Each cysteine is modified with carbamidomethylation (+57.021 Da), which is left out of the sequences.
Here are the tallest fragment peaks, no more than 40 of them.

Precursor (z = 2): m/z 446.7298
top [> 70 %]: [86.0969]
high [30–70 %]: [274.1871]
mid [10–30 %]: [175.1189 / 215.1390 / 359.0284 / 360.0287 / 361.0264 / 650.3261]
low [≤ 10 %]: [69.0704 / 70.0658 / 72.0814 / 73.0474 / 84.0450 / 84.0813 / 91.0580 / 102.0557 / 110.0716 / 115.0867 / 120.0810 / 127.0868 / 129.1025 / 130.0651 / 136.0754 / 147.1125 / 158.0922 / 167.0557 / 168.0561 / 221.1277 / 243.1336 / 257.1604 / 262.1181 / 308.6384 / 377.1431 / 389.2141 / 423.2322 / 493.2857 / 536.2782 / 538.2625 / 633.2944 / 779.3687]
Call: IENFDVR, probability 99%
Chemical formula: C39H61N11O13 | Precursor mass error: +0.0 ppm | Matched intensity: 70%
Fragment annotation: [(175.1189, "y1"), (274.1871, "y2"), (389.2141, "y3"), (536.2782, "y4"), (650.3261, "y5"), (779.3687, "y6"), (243.1336, "b2"), (158.0922, "y1-NH3"), (257.1604, "y2-NH3"), (633.2944, "y5-NH3"), (215.1390, "a2"), (262.1181, "internal-NF"), (377.1431, "internal-NFD"), (72.0814, "Imm-V"), (84.0450, "Imm-E-H2O"), (86.0969, "Imm-L/I"), (102.0557, "Imm-E"), (120.0810, "Imm-F")]

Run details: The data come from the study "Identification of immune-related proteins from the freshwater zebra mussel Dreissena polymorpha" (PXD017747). Organism of origin: Dreissena polymorpha. Proteolysis: trypsin. The experiment used Q Exactive HF as its mass spectrometer.